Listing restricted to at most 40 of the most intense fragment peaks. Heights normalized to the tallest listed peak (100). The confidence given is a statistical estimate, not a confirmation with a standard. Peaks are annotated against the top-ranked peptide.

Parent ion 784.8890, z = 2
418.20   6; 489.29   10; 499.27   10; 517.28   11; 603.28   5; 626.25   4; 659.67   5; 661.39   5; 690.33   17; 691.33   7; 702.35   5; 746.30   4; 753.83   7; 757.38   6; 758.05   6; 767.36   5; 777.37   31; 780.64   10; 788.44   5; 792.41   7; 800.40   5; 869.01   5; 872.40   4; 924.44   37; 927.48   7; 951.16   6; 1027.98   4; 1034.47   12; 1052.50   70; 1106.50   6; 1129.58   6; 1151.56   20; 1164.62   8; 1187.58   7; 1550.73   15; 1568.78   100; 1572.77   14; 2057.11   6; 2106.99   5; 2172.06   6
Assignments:
y6: 690.33
y7 +S: 777.37
y8 +F: 924.44
y9 +Q: 1052.50
y10 +V: 1151.56
b4: 418.20
b5 +V: 517.28
b7 +QF: 792.41
y12-NH3²⁺: 691.33
b5-H2O: 499.27
Leading candidate: GLGW(kyn)VQFSSEEGLR [speculative, 35%]
Precursor neutral mass: 1567.763 Da

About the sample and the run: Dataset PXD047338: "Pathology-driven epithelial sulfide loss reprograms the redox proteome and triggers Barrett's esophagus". The sample derives from Homo sapiens. Protein cleavage by trypsin. The instrument used was timsTOF Pro 2.